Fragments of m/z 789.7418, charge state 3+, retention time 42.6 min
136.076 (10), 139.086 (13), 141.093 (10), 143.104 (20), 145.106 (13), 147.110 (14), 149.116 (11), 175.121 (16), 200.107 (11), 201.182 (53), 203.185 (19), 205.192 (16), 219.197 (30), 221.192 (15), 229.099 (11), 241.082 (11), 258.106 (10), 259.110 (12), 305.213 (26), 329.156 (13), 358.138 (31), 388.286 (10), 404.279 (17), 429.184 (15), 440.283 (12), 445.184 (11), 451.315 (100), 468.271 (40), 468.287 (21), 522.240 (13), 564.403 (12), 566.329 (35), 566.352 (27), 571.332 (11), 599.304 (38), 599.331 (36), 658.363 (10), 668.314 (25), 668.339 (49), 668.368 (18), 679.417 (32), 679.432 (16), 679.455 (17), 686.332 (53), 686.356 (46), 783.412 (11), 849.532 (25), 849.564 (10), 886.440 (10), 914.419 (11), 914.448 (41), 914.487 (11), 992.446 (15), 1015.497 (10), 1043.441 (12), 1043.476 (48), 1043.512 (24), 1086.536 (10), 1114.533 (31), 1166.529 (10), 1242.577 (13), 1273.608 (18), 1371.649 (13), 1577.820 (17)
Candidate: [iTRAQ8plex]-YMSPMEAQEFGILDK[iTRAQ8plex]
Est. probability: 0.99
Modifications: an iTRAQ 8-plex tag on the N-terminus and an iTRAQ 8-plex tag on K15
Chemical formula: C92[13C]14H167N23[15N]2O31S2
Theoretical neutral mass: 2366.2112 Da
Share of listed intensity explained: 44%
Backbone bonds with an ion: 13 of 14
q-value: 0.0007
Protein match: ATP-dependent Clp protease proteolytic subunit (CLPP, A0ABI8ASE6)
Organism: Felis catus
Assignments: 451.32 -> y1+ | 668.34 -> b3-H2O+ | 1043.48 -> b6+ | 686.36 -> b3+ | 914.45 -> b5+ | 468.27 -> b1+ | 599.33 -> b2+ | 1114.53 -> b7+ | 566.35 -> y2+ | 305.21 -> cleaved tag | 849.53 -> y5+ | 679.43 -> y3+ | 429.18 -> PMEA internal | 1242.58 -> b8+ | 1371.65 -> b9+ | 440.28 -> a1+ | 783.41 -> b4+ | 571.33 -> a2+ | 658.36 -> a3+ | 1015.50 -> a6+ | 136.08 -> Imm-Y | 1086.54 -> a7+

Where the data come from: Sample from Felis catus. Tissue lysed in urea/thiourea, trypsin digestion, 8-plex iTRAQ labelling, SCX into 20 fractions, nanoLC on C18, TripleTOF 5600 data-dependent acquisition. Sample details: time: 7 days post-infection. Protein digestion was performed with trypsin. The peptides were measured on TripleTOF 5600.